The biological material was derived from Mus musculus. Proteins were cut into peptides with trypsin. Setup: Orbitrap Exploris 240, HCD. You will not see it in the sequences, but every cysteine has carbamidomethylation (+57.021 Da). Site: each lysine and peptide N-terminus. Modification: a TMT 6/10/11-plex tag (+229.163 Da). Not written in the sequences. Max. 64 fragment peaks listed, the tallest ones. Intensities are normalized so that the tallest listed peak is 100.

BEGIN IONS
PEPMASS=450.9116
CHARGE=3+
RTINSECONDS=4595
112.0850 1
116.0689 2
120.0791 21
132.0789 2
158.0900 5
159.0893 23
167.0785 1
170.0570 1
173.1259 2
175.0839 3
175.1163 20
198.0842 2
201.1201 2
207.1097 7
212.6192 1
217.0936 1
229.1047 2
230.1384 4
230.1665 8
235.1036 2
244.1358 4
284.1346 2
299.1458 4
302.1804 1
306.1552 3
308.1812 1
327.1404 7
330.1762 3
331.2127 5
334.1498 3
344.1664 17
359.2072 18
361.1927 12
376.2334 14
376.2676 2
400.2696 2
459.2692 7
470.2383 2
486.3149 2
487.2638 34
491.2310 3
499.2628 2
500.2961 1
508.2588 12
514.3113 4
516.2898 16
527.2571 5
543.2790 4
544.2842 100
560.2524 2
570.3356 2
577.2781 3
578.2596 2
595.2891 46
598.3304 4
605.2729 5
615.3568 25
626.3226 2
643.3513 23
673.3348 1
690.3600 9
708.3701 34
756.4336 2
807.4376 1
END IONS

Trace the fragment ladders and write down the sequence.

Precursor m/z 450.9116, charge 3+, neutral mass 1349.713 Da.

y-ion series, C-terminus onward, starting at 19.018 (water plus a proton):
y1 175.1163: +156.0985 = R
y2 361.1927: +186.0764 = W
y3 508.2588: +147.0661 = F
y4 595.2891: +87.0303 = S
y5 708.3701: +113.0810 = L/I
y6 807.4376: +99.0675 = V
MH+ - last y ion: 543.28 = a gap that could be Q + W, after taking off the terminal +229.16

In the b series, reading runs from the N-terminus and begins at a proton (1.007):
b1 359.2072: +358.1999 = E with the terminal +229.16
b2 487.2638: +128.0566 = Q
b3 544.2842: +57.0204 = G
b4 643.3513: +99.0671 = V
b5 756.4336: +113.0823 = L/I

Sequence matched: EQGVLSFWR (theoretical mass 1349.729 Da). These steps cannot tell L from I.

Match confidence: 0.99
What each peak is:
m/z 112.0850: R-NH3 immonium
m/z 120.0791: F immonium
m/z 158.0900: y1-NH3
m/z 159.0893: W immonium
m/z 173.1259: int. LS-CO
m/z 175.1163: y1
m/z 201.1201: int. LS
m/z 207.1097: int. SF-CO
m/z 217.0936: int. SF-H2O
m/z 230.1665: whole tag
m/z 235.1036: int. SF
m/z 306.1552: int. FW-CO
m/z 331.2127: a1
m/z 334.1498: int. FW
m/z 344.1664: y2-NH3
m/z 359.2072: b1
m/z 361.1927: y2
m/z 459.2692: a2
m/z 470.2383: b2-NH3
m/z 487.2638: b2
m/z 491.2310: y3-NH3
m/z 508.2588: y3
m/z 516.2898: a3
m/z 527.2571: b3-NH3
m/z 544.2842: b3
m/z 577.2781: y4-H2O
m/z 578.2596: y4-NH3
m/z 595.2891: y4
m/z 615.3568: a4
m/z 626.3226: b4-NH3
m/z 643.3513: b4
m/z 690.3600: y5-H2O
m/z 708.3701: y5
m/z 756.4336: b5
m/z 807.4376: y6